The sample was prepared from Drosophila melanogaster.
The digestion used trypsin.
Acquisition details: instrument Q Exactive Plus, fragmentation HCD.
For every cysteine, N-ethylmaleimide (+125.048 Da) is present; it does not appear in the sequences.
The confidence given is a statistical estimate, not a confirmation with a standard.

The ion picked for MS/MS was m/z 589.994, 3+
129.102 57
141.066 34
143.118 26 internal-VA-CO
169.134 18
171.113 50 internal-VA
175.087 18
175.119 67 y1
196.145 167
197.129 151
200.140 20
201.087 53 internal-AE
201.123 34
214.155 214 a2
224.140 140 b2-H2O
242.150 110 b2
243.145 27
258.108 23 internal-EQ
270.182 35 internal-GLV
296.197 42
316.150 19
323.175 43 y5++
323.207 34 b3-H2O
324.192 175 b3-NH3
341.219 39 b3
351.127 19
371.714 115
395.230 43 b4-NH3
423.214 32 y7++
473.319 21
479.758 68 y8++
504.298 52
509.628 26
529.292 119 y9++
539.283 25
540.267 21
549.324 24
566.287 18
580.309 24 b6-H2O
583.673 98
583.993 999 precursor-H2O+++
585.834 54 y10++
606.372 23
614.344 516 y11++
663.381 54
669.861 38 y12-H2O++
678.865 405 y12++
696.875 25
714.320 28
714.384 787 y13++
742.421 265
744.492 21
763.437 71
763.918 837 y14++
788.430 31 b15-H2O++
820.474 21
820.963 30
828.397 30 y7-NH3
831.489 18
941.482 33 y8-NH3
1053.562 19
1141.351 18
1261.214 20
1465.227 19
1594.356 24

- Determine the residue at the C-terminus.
  R (arginine).

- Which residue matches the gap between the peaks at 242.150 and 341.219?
  A gap of 99.069 fits valine (V), residue mass 99.068.

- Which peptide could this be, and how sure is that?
  QLVAEGLVLAEQRGER
Reliability: firm, 99%
Alternatives: n/a